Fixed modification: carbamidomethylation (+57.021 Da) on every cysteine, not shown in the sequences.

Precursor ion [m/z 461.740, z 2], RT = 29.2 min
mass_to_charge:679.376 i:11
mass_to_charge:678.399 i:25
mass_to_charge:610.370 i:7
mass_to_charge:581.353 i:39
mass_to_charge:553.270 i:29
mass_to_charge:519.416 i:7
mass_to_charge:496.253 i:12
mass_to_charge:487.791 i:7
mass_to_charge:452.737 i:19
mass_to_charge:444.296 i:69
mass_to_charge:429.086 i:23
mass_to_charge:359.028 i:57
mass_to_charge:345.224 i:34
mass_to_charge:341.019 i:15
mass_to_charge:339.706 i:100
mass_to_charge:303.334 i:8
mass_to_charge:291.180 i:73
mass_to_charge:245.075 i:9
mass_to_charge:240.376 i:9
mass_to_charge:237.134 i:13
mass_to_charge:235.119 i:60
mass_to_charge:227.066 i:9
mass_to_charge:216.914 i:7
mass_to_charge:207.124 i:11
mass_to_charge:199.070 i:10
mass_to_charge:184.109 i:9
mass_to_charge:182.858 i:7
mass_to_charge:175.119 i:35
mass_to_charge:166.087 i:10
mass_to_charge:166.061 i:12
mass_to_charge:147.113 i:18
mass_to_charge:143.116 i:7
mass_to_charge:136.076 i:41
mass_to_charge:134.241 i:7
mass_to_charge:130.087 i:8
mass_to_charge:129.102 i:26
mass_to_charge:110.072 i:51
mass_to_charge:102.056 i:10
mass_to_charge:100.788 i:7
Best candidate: EDPHVAVR, secure
Elemental formula: C39H63N13O13; Calculated mass: 921.4668 Da; Share of listed intensity explained: 61%
Peak assignments:
- a1, 102.056
- immonium H, 110.072
- y1, 175.119
- int PH-28, 207.124
- b2-18, 227.066
- int PH, 235.119
- int HV, 237.134
- b2, 245.075
- y5^2, 291.180
- y6^2, 339.706
- y3, 345.224
- y4, 444.296
- precursor-18^2, 452.737
- y5, 581.353
- y6, 678.399

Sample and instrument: Digestion was done with trypsin. Fragmented using HCD.